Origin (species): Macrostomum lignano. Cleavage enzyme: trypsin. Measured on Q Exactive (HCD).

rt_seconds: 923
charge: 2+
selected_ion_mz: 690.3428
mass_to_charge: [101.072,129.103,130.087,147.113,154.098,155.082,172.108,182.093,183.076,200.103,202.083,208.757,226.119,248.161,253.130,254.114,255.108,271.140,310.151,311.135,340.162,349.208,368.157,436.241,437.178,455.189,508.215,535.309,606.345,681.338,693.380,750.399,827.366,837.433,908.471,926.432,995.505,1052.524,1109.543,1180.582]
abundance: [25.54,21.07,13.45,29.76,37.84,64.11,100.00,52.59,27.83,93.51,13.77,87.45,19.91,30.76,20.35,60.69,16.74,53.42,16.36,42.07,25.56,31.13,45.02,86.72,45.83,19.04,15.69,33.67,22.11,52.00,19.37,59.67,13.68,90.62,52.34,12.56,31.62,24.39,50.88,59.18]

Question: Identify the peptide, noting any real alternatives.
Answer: QAAGGSASGSAVSTTK [secure, 99%]

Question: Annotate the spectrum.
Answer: a1 101.07, y1-H2O 129.10, y1-NH3 130.09, y1 147.11, a2 172.11, b2-H2O 182.09, b2-NH3 183.08, b2 200.10, GGS internal 202.08, y2 248.16, b3-H2O 253.13, b3-NH3 254.11, b3 271.14, b4-H2O 310.15, b4-NH3 311.14, y3 349.21, b5-NH3 368.16, y4 436.24, b6-NH3 455.19, y5 535.31, y6 606.35, parent-H2O^2 681.34, y7 693.38, y8 750.40, b11-H2O 827.37, y9 837.43, y10 908.47, b12-H2O 926.43, y11 995.51, y12 1052.52, y13 1109.54, y14 1180.58

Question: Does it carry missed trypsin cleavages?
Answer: None were missed.

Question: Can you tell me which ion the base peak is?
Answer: What appears at m/z 172.108 is a2, namely the first 2 residues (QA), charge 1+, minus CO.